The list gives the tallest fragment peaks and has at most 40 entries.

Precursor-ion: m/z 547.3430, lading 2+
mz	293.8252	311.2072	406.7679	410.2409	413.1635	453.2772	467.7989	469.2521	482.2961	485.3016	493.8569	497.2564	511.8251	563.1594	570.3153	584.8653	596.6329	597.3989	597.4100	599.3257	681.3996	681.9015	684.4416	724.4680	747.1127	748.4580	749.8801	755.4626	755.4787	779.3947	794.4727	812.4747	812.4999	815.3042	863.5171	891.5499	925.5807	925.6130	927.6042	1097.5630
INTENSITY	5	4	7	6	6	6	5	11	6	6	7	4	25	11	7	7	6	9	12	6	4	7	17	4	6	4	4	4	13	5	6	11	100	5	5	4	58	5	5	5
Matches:
  APLGASPRLVL (confidence 99%)
Mods: none; Molecular formula: C50H88N14O13; Precursor error: +5.4 ppm; Cleavages seen: 7 of 10; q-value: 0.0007; Protein: Phosphomevalonate kinase (Pmvk, Q9D1G2); Neutral mass: 1092.671 Da; Stretches of unproven order: P7-L9, V10-L11
Annotation:
410.2409  b5
511.8251  y10(2+)
597.4100  y5
684.4416  y6
755.4787  y7
812.4999  y8
863.5171  b9
925.5807  y9

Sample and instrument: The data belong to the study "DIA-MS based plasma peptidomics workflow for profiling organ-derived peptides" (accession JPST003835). The sample was prepared from Mus musculus. Experimental condition: material: liver; extract: endogenous peptide extract. The experiment did not involve protease digestion of the sample. MS used: timsTOF HT.